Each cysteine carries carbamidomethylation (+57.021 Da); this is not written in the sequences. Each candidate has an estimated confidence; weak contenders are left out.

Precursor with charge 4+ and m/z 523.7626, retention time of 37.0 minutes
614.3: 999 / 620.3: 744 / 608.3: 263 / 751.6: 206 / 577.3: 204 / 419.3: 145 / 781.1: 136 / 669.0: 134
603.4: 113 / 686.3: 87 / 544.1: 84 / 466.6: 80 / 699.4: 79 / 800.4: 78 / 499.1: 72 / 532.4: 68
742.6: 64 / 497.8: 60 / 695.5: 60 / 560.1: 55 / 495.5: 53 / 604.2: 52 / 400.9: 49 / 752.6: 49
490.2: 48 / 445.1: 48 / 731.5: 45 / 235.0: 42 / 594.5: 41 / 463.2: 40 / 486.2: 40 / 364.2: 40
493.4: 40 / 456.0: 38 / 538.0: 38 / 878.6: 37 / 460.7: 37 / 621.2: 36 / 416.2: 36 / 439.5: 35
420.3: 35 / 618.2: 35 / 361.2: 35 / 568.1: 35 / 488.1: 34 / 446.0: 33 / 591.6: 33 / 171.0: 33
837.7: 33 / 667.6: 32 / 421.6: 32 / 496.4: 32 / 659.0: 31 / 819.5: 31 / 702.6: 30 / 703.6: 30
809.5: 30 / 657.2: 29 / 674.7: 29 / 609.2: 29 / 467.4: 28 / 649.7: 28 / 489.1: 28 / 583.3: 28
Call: SM(+15.99)EVKPAQASHTNYLLMR
Conf.: very strong
Competing matches: n/a
Formula: C89H146N26O28S2 | Error: -1.4 ppm | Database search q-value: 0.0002 | Protein match: General transcription factor 3C polypeptide 1 (GTF3C1, Q12789) | Organism: Homo sapiens | Neutral mass: 2091.021 Da | Residues whose order the peaks leave open: S1-M2, P6-Q8, A9-T12, L16-R18
Annotation:
mz,ion
235.0,b2
364.2,b3
419.3,y3
420.3,y3 isotope
463.2,b4
466.6,b13+++
532.4,y4
544.1,y14+++
577.3,y15+++
603.4,y10++
614.3,y16-H2O+++
620.3,y16+++
695.5,y5
751.6,y13++
781.1,b14++
809.5,y6

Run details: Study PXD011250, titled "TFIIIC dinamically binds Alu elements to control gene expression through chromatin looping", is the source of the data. The sample was taken from Homo sapiens. Enzyme: trypsin. Precursors were fragmented using CID; instrument: LTQ Orbitrap Velos. The fragment scans are low resolution (about ±0.5 m/z).